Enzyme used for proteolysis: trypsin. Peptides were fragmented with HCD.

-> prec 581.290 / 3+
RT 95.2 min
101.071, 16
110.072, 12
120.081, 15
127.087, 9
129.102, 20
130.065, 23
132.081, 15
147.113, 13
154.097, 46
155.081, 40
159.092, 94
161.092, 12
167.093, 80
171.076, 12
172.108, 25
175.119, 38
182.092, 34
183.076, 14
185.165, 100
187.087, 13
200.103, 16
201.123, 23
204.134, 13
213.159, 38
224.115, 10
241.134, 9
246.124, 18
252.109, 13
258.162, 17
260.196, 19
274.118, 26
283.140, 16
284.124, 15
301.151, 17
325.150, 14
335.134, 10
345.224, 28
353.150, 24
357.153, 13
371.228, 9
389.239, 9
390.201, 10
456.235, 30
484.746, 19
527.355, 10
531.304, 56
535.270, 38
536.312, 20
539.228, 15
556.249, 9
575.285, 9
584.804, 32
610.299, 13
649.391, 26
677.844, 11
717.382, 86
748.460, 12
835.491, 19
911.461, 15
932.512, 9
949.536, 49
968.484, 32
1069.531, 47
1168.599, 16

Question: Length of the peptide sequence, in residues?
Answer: A total of 14 residues.

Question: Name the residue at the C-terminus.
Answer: R, that is, arginine.

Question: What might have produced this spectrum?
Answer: QATSWVTGH(+57.02)WWGLR
Probability: 90%

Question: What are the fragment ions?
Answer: 159.092 is imm. W, 717.382 is y5, 531.304 is y4, 1069.531 is y8, 535.270 is y8++, 175.119 is y1, 182.092 is b2-H2O, 584.804 is y9++, 968.484 is y7, 456.235 is y6++, 345.224 is y3, 274.118 is int(SW), 172.108 is a2, 201.123 is int(VT), 484.746 is y7++, 246.124 is int(SW-CO), 301.151 is b3, 101.071 is a1, 1168.599 is y9, 283.140 is b3-H2O, 200.103 is b2, 284.124 is b3-NH3, 911.461 is y6, 183.076 is b2-NH3, 252.109 is int(GH(+57.02)), 110.072 is imm. H, 677.844 is y10++, 224.115 is int(GH(+57.02)-CO), 556.249 is b5-H2O, 575.285 is parent-H2O+++

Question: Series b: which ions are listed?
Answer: b2 and b3.

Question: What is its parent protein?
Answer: Envelope glycoprotein (env, Q60589, Mus musculus), residues 228 to 241; number of other genes with the same peptide: 5.

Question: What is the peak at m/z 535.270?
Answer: At m/z 535.270 the ion is y8++, which denotes the last 8 residues (TGHWWGLR), charge 2+.